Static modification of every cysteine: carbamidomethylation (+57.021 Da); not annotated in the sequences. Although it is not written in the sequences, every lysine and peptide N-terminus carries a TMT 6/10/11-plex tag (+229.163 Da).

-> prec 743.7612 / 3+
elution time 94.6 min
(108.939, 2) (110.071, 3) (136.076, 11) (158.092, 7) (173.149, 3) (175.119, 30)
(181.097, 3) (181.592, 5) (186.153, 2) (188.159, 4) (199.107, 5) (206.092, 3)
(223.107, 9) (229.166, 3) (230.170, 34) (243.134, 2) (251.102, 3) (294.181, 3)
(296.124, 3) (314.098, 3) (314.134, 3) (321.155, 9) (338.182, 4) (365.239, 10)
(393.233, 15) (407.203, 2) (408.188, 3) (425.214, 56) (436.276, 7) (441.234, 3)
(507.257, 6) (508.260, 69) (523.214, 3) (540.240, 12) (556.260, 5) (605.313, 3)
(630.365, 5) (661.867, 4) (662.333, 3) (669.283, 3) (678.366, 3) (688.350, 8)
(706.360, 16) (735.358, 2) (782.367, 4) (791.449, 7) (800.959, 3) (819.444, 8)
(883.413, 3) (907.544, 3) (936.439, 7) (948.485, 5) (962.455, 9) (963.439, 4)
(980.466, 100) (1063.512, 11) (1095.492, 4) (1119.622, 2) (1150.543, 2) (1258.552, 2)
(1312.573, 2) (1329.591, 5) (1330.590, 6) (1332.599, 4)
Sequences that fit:
* GTLEPVQRPDVVLVGAGHR (toss-up)
Fragment ions: imm. H at 110.071 | y1-NH3 at 158.092 | y1 at 175.119 | intact tag at 230.170 | b4 at 630.365 | b10^2+ at 661.867 | y8-NH3 at 791.449 | y9 at 907.544 | y11 at 1119.622

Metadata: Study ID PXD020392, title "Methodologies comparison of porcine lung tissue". Source species: Sus scrofa domesticus. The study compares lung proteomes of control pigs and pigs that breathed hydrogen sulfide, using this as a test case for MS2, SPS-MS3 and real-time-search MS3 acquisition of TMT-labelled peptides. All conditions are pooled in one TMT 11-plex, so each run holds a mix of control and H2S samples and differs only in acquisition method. The sample: material: lung tissue; tmt mix: control and hydrogen sulfide inhalation lung samples; fraction: fraction 4. Digest: trypsin. Spectra were recorded on Orbitrap Fusion Lumos using HCD fragmentation.